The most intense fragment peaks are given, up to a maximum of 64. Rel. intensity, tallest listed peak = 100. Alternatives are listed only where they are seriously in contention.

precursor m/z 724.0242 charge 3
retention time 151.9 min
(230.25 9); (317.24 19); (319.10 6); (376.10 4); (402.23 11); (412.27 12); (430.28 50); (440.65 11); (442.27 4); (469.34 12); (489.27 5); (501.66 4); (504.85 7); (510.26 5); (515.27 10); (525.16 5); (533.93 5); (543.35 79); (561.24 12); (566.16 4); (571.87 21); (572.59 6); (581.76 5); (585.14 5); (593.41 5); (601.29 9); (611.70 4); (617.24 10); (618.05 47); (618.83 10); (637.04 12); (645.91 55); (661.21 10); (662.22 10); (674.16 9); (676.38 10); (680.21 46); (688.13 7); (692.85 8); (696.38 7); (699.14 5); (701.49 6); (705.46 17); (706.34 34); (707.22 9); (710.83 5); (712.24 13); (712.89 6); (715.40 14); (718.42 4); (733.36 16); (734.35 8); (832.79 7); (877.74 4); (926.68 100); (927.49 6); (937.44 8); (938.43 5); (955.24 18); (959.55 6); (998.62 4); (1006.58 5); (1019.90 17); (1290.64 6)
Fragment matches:
926.68	b13++
645.91	b10++
706.34	y11++
955.24	b14++
1019.90	b15++
733.36	y5+
715.40	y5-H2O+
469.34	y7++
637.04	b10-H2O++
440.65	y6++
617.24	b9++
661.21	b4+
676.38	y4+
734.35	y5+ iso1
937.44	y7+
504.85	y8++
1290.64	b10+
319.10	y3+
581.76	b8++
938.43	y7+ iso1
Ranked matches:
  [TMT6plex]-VFANPEDC[Carbamidomethyl]AGFGK[TMT6plex]GEN - 99%
Modifications: a TMT 6/10/11-plex tag on the N-terminus, carbamidomethylation on C8 and a TMT 6/10/11-plex tag on K13
Precursor error: -2.7 ppm
Explained intensity: 41%
Backbone bonds with an ion: 10 of 15
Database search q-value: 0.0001
From protein: Microsomal glutathione S-transferase 1 (Mgst1, P08011)
Observed mass: 2169.051 Da
Specificity: one end was not made by the enzyme

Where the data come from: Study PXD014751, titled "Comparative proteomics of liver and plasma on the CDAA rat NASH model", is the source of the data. The sample originates from Rattus norvegicus. Recorded for this sample: strain: Han Wistar (RjHan:WI); time: 12 weeks on diet; diet: CDAA and CSAA animals mixed in one TMT plex. Peptides were produced with trypsin as the protease. Spectra were recorded on Orbitrap Fusion Lumos using CID fragmentation. Expect fragment mass errors of up to 0.5 m/z.